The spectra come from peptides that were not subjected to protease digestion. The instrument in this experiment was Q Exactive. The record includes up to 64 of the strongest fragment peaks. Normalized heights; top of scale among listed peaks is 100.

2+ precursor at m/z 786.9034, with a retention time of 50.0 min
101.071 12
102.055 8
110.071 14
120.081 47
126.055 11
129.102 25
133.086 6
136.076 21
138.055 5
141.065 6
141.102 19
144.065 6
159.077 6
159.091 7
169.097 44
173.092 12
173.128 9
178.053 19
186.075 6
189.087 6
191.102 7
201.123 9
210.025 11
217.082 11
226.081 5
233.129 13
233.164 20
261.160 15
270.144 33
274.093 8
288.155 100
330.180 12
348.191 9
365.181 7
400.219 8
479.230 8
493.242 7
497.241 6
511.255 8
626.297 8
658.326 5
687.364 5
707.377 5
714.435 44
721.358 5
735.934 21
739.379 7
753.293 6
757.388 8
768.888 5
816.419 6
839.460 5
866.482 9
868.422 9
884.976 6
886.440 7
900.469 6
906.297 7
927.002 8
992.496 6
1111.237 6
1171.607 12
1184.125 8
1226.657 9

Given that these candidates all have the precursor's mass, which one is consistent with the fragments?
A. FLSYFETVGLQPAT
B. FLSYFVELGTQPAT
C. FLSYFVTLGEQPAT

FLSYFVELGTQPAT, listed as B.

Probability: 99%
Explained peaks:
y2	191.102
y3	288.155
y7	687.364
y8	816.419
b2	261.160
b3	348.191
b4	511.255
b5	658.326
b6	757.388
b7	886.440
y1-H2O	102.055
y2-H2O	173.092
y3-H2O	270.144
b3-H2O	330.180
b4-H2O	493.242
b6-H2O	739.379
b7-H2O	868.422
a2	233.164
int(GT-H2O)	141.065
int(PA-CO)	141.102
int(GT)	159.077
int(PA)	169.097
int(LS-CO)	173.128
int(LS)	201.123
int(LGTQ)	400.219
int(SYFV)	497.241
imm. Q	101.071
imm. F	120.081
imm. Y	136.076